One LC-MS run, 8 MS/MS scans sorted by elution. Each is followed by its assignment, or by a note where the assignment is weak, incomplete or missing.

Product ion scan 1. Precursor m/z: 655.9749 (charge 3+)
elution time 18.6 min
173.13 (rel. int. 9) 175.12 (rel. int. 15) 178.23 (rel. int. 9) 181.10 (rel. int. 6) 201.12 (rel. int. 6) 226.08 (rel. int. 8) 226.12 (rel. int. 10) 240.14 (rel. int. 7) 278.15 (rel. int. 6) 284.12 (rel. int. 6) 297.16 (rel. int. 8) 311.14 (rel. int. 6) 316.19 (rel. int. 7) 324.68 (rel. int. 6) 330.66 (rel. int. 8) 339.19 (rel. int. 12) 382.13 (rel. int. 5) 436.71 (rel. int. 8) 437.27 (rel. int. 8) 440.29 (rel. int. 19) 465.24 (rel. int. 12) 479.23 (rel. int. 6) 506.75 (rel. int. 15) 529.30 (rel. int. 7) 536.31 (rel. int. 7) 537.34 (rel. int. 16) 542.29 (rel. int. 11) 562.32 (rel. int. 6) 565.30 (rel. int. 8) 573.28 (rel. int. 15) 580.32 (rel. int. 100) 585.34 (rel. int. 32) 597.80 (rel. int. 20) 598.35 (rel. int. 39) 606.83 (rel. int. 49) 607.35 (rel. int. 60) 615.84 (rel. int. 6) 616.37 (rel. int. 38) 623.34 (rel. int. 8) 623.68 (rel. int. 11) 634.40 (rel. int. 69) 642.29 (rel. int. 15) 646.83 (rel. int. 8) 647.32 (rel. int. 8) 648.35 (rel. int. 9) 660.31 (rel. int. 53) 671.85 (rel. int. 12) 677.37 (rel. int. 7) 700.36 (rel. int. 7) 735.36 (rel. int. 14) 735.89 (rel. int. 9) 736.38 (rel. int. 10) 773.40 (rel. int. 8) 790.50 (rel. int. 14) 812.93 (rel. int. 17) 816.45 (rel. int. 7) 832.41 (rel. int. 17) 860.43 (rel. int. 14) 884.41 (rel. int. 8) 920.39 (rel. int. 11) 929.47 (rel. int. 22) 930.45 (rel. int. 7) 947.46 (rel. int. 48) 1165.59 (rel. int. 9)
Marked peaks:
* 175.12 = y1 +R
* 573.28 = y5
* 660.31 = y6 +S
* 330.66 = y6(2+)
* 773.40 = y7 +L
* 860.43 = y8 +S
* 947.46 = y9 +S
* 671.85 = y13(2+)
* 735.89 = y14(2+) +K
* 812.93 = y16(2+) +PG
* 542.29 = y16(3+)
* 920.39 = b9
* 297.16 = int. PQA
* 736.38 = y14(2+) 13C
Peptide call: SSS(+79.97)PGKPQAVSSLSSSHSR (0.55) / S(+79.97)SSPGKPQAVSSLSSSHSR (0.20) / SS(+79.97)SPGKPQAVSSLSSSHSR (0.20)
Localization is not certain.

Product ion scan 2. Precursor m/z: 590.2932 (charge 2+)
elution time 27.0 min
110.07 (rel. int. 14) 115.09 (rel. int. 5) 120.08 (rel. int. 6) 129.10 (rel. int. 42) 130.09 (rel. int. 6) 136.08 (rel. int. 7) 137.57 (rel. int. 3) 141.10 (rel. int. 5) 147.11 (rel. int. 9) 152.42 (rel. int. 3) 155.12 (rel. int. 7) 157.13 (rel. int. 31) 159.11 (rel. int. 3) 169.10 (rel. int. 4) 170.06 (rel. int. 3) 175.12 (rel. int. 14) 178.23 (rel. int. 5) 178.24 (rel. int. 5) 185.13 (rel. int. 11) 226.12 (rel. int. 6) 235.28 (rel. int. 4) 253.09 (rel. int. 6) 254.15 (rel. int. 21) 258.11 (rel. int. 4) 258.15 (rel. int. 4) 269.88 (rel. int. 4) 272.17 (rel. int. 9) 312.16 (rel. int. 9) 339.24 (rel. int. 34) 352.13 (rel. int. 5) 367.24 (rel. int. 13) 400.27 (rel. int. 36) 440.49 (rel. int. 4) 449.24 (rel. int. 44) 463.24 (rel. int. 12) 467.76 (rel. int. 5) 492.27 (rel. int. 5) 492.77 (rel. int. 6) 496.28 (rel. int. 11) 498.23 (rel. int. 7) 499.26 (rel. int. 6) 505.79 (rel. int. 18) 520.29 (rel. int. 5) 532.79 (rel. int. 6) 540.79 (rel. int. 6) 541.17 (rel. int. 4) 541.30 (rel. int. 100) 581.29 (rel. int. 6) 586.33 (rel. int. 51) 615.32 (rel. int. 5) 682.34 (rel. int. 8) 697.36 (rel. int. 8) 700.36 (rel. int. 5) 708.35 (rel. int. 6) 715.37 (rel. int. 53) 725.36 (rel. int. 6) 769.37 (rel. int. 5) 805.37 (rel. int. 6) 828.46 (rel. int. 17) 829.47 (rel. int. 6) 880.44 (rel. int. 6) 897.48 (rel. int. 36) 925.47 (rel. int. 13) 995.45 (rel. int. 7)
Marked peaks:
* 147.11 = y1 +K
* 400.27 = y3 +PR
* 586.33 = y5 +GE
* 715.37 = y6 +E
* 828.46 = y7 +L
* 995.45 = y8 +S(+79.97)
* 498.23 = y8(2+)
* 185.13 = b2 +AI
* 352.13 = b3 +S(+79.97)
* 129.10 = y1-18
* 130.09 = y1-17
* 697.36 = y6-18
* 897.48 = y8-98
* 449.24 = y8-98(2+)
* 505.79 = y9-98(2+)
* 254.15 = b3-98
* 367.24 = b4-98
* 496.28 = b5-98
* 682.34 = b7-98
* 157.13 = a2
* 541.30 = precursor-98(2+)
* 581.29 = precursor-18(2+)
Peptide call: AIS(+79.97)LEGEPRK (0.99)

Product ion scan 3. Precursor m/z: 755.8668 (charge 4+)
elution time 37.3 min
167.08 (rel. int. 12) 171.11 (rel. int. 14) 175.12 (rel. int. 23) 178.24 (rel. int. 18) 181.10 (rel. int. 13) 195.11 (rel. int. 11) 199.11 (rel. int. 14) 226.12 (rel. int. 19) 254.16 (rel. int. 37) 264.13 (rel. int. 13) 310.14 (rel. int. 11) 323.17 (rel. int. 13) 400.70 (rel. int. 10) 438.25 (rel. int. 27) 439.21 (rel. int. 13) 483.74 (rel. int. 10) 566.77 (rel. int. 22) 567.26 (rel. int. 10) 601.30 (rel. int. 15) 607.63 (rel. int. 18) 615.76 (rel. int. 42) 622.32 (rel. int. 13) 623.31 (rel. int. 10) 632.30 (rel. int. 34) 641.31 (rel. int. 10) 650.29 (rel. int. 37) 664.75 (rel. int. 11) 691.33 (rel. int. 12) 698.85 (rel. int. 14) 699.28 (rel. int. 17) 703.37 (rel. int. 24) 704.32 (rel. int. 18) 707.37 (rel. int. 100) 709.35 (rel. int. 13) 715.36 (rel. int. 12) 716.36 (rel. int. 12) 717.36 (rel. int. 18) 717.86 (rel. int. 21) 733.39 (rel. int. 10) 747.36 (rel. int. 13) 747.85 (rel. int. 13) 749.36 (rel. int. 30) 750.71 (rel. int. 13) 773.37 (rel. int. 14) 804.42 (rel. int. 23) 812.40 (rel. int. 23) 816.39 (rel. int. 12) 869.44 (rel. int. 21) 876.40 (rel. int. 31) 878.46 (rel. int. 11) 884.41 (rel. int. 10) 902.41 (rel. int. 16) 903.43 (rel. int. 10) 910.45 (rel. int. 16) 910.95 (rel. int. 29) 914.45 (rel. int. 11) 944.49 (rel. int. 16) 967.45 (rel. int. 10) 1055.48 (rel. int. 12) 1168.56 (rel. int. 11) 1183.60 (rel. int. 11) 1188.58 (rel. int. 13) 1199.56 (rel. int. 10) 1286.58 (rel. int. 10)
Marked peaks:
* 876.40 = y8
* 1188.58 = y11 +PSK
* 749.36 = y14(2+) +PPD
* 910.45 = y17(2+) +PPQ
* 254.16 = b2 +RP
* 902.41 = b8
* 812.40 = y8-64
* 1286.58 = y12-17
* 717.36 = y14-64(2+)
* 438.25 = b4-98
* 884.41 = b8-18
* 717.86 = y14-64(2+) 13C
* 910.95 = y17(2+) 13C
Peptide call: RPTT(+79.97)PAPTPTTPPQPPDPSKPPPGPM(+15.99)QH (0.65) / RPT(+79.97)TPAPTPTTPPQPPDPSKPPPGPM(+15.99)QH (0.25)
Localization is not certain.

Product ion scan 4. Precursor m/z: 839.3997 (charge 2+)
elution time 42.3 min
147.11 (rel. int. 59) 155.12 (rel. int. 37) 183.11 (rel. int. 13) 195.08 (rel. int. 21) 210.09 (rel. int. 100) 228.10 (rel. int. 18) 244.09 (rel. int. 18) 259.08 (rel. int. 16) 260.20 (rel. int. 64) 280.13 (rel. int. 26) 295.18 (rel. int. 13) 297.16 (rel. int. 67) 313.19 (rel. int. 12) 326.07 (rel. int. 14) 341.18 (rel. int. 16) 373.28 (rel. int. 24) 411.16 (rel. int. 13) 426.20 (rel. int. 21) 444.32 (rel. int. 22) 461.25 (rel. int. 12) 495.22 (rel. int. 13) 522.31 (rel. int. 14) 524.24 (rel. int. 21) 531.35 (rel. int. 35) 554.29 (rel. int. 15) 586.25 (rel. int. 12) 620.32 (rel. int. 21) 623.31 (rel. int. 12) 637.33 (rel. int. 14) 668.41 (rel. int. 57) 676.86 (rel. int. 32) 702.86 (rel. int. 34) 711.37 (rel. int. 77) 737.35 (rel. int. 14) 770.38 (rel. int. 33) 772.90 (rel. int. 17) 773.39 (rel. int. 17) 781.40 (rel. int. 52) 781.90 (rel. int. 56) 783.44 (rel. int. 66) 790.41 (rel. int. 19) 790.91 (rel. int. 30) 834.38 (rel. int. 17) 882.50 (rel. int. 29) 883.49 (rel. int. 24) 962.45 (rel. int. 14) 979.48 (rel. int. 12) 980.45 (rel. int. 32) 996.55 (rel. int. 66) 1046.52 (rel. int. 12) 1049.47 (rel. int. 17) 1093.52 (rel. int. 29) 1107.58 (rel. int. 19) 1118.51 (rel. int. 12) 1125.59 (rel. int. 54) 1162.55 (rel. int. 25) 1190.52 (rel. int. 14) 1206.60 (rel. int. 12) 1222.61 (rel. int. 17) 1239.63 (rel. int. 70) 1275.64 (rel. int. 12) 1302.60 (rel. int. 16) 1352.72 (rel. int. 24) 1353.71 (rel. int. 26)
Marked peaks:
* 147.11 = y1 +K
* 260.20 = y2 +L
* 373.28 = y3 +L
* 444.32 = y4 +A
* 531.35 = y5 +S
* 668.41 = y6 +H
* 783.44 = y7 +D
* 882.50 = y8 +V
* 996.55 = y9 +N
* 1125.59 = y10 +E
* 1239.63 = y11 +N
* 620.32 = y11(2+)
* 1352.72 = y12 +L
* 676.86 = y12(2+)
* 326.07 = b3 +ASS(+79.97)
* 1107.58 = y10-18
* 554.29 = y10-18(2+)
* 1222.61 = y11-17
* 711.37 = y13-98(2+)
* 228.10 = b3-98
* 341.18 = b4-98
* 1049.47 = b10-98
* 790.41 = precursor-98(2+)
* 244.09 = int. NE
* 411.16 = int. DHSA
* 790.91 = precursor-98(2+) 13C
Peptide call: ASS(+79.97)LNENVDHSALLK (0.90) / AS(+79.97)SLNENVDHSALLK (0.10)
Localization is not certain.

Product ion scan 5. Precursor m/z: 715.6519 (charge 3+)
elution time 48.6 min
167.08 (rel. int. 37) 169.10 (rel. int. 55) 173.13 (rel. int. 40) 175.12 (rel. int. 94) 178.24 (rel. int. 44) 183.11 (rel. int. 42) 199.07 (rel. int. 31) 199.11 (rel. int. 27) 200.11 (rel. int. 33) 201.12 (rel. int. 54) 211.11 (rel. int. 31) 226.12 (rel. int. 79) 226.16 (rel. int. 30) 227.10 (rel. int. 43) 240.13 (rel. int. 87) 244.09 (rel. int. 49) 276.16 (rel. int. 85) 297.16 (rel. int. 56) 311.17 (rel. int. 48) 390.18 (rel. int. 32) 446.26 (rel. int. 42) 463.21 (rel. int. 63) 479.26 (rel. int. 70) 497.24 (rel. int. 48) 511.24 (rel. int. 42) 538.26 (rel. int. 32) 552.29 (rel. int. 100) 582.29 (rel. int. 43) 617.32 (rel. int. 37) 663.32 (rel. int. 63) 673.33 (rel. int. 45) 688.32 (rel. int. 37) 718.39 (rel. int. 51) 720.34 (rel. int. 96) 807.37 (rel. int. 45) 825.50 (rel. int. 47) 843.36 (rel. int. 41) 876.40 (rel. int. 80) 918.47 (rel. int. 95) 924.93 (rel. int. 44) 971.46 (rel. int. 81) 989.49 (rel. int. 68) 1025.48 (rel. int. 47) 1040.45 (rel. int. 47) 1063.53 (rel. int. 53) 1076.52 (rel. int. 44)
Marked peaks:
* 175.12 = y1 +R
* 463.21 = y3 +C(+57.02)Q
* 663.32 = y5 +SL
* 720.34 = y6 +G
* 807.37 = y7 +S
* 226.16 = b2 +KP
* 971.46 = b9
* 876.40 = y8-98
* 989.49 = y9-98
* 1076.52 = y10-98
* 582.29 = b5-17
* 1040.45 = b10-18
* 244.09 = int. EGG
Peptide call: KPPEFEGGESLS(+79.97)SGSLC(+57.02)QR (0.95)
Probable co-eluting peptide: APAPAAPAAAEPQAEAPAAAASSEQSVAVKE, charge 4, m/z 715.36; its peaks: b2 169.10, b3 240.13, y2 276.16, y4 446.26, b6 479.26, b9 718.39, b11 918.47, y10 1063.53

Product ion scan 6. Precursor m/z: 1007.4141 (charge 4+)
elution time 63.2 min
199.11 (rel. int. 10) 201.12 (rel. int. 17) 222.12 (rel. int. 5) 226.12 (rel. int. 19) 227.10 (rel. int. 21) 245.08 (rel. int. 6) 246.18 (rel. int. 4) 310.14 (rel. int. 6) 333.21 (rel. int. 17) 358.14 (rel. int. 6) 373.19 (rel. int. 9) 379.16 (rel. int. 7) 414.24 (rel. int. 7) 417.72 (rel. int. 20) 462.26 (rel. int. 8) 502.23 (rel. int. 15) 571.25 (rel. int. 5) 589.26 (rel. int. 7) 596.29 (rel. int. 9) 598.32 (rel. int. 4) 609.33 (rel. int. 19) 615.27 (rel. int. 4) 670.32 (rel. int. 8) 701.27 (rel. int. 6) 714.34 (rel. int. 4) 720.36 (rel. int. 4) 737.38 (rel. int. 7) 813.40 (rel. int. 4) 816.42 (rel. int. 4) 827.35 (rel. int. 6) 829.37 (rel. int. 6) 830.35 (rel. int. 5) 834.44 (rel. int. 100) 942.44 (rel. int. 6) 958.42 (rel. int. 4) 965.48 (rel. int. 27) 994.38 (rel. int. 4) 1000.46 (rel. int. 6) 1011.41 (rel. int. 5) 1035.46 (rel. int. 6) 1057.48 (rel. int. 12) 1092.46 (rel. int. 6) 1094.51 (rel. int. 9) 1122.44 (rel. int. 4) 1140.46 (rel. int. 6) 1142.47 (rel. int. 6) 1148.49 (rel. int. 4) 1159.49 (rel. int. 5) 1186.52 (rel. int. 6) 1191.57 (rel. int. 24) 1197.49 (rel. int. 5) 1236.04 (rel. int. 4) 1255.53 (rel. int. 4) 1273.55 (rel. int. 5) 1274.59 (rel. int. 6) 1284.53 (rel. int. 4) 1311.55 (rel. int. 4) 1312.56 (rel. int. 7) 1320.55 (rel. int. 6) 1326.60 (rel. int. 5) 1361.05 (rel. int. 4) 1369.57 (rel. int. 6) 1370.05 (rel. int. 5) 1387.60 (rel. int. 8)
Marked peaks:
* 246.18 = y2 +VK
* 333.21 = y3 +S
* 462.26 = y4 +E
* 609.33 = y5 +F
* 737.38 = y6 +Q
* 834.44 = y7 +P
* 417.72 = y7(2+)
* 965.48 = y8 +M
* 1094.51 = y9 +E
* 1191.57 = y10 +P
* 596.29 = y10(2+)
* 414.24 = b4
* 598.32 = b6 +PS
* 813.40 = b8 +SQ
* 942.44 = b9 +E
* 1057.48 = b10 +D
* 1186.52 = b11 +E
* 1273.55 = b12 +S
* 1387.60 = b14 +GG
* 1140.46 = b21(2+)
* 1284.53 = b24(2+) +GAC(+57.02)
* 720.36 = y6-17
* 816.42 = y7-18
* 1274.59 = y11-98
* 199.11 = b4-17(2+)
* 1255.53 = b12-18
* 1312.56 = b13-18
* 1369.57 = b14-18
* 201.12 = a2
* 226.12 = int. PQ
* 227.10 = int. PE
* 245.08 = int. ED
* 358.14 = int. PEM
* 373.19 = int. PQF
* 502.23 = int. PQFE
* 589.26 = int. PQFES
Peptide call: DLKGPSSQEDESGGLEDS(+79.97)PDRGAC(+57.02)ST(+79.97)PEMPQFESVK (0.60) / DLKGPSSQEDESGGLEDS(+79.97)PDRGAC(+57.02)S(+79.97)TPEMPQFESVK (0.25) / DLKGPSSQEDESGGLEDSPDRGAC(+57.02)S(+79.97)T(+79.97)PEMPQFESVK (0.05)
Localization is not certain.

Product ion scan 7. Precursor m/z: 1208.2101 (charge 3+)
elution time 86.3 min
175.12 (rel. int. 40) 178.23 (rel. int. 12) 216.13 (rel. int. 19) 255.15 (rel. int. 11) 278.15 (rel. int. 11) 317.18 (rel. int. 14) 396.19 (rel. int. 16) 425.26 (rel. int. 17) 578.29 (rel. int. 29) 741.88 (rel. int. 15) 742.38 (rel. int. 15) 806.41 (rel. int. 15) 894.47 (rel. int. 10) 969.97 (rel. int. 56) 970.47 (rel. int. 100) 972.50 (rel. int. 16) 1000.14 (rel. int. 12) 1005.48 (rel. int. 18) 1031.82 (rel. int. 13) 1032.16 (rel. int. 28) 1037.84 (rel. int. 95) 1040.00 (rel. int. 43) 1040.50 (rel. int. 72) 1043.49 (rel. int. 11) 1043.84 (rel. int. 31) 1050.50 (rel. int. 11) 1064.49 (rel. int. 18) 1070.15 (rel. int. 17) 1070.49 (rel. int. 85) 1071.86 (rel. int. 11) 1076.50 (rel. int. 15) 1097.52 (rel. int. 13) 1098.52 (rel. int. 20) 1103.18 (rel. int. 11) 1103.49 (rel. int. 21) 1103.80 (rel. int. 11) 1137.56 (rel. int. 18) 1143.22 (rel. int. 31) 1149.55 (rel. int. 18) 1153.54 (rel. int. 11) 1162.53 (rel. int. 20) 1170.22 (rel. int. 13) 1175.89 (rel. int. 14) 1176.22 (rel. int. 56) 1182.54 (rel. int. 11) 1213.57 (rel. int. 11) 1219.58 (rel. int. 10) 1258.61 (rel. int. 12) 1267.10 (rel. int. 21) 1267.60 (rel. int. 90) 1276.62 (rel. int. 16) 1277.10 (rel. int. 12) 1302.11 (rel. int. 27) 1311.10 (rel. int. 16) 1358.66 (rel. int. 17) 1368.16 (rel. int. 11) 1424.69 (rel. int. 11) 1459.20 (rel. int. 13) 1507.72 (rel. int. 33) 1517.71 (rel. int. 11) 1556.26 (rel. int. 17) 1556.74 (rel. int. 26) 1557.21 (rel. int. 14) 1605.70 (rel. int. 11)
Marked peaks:
* 175.12 = y1 +R
* 425.26 = y3 +LH
* 741.88 = y12(2+)
* 969.97 = y16(2+)
* 216.13 = b2 +SK
* 317.18 = b3 +T
* 1040.00 = y18-98(2+)
* 1097.52 = y19-98(2+)
* 1267.10 = y22-98(2+)
* 894.47 = b9-98
* 742.38 = y12(2+) 13C
* 970.47 = y16(2+) 13C
* 1040.50 = y18-98(2+) 13C
Peptide call: SKTPPSNLS(+79.97)PIEDAS(+79.97)PTEELRQAAEMEELHR (0.65) / SKTPPS(+79.97)NLSPIEDAS(+79.97)PTEELRQAAEMEELHR (0.20)
Localization is not certain.

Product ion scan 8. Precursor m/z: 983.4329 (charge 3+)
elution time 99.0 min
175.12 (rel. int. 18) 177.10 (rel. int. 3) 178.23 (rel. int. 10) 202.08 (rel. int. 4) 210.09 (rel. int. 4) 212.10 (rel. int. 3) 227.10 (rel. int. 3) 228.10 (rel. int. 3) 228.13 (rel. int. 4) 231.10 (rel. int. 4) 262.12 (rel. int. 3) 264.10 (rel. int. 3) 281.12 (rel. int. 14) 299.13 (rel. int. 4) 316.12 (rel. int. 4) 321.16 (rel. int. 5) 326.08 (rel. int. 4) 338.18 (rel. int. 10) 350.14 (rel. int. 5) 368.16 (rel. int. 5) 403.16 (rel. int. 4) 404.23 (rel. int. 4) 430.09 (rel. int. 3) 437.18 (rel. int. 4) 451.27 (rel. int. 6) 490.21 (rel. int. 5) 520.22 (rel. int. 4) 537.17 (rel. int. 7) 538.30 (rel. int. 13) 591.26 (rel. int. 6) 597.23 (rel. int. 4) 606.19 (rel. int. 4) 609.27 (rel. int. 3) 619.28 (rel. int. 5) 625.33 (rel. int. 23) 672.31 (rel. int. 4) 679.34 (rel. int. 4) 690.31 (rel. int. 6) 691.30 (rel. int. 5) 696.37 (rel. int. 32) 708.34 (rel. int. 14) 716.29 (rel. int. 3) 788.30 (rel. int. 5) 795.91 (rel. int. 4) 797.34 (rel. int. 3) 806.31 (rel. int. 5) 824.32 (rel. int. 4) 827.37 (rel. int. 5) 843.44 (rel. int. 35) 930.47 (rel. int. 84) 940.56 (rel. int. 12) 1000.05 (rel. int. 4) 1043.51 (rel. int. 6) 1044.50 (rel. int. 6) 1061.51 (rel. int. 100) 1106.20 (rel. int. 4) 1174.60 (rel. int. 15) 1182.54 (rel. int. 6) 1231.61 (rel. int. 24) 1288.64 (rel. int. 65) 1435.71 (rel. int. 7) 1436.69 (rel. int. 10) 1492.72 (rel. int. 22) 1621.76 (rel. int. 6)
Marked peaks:
* 175.12 = y1 +R
* 338.18 = y2 +Y
* 451.27 = y3 +L
* 538.30 = y4 +S
* 625.33 = y5 +S
* 696.37 = y6 +A
* 843.44 = y7 +F
* 930.47 = y8 +S
* 1061.51 = y9 +M
* 1174.60 = y10 +I
* 1231.61 = y11 +G
* 1288.64 = y12 +G
* 1435.71 = y13 +F
* 1492.72 = y14 +G
* 1621.76 = y15 +E
* 326.08 = b3 +ASS(+79.97)
* 537.17 = b5 +PN
* 824.32 = b8 +STV
* 321.16 = y2-17
* 679.34 = y6-17
* 1043.51 = y9-18
* 228.10 = b3-98
* 606.19 = b6-18
* 806.31 = b8-18
* 202.08 = int. NS
* 212.10 = int. PN
* 228.13 = int. GGI
* 231.10 = int. TE
* 262.12 = int. GFG
* 281.12 = int. PNS-18
* 299.13 = int. PNS
* 1044.50 = y9-18 13C
Peptide call: ASS(+79.97)PNSTVSNNSTEGFGGIMSFASSLYR (0.75) / AS(+79.97)SPNSTVSNNSTEGFGGIMSFASSLYR (0.20)
Localization is not certain.

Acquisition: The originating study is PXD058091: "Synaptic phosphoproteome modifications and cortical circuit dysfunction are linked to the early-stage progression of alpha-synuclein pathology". Biological source: Mus musculus. Sample details: strain: C57; material: sensorimotor cortex homogenate; treatment: monomeric alpha-synuclein (control); time: 3 months post-injection; extract: phosphopeptide enrichment (PolyMAC). For digestion, trypsin was used. Peptides were fragmented with HCD and the spectra were recorded on Orbitrap Fusion Lumos.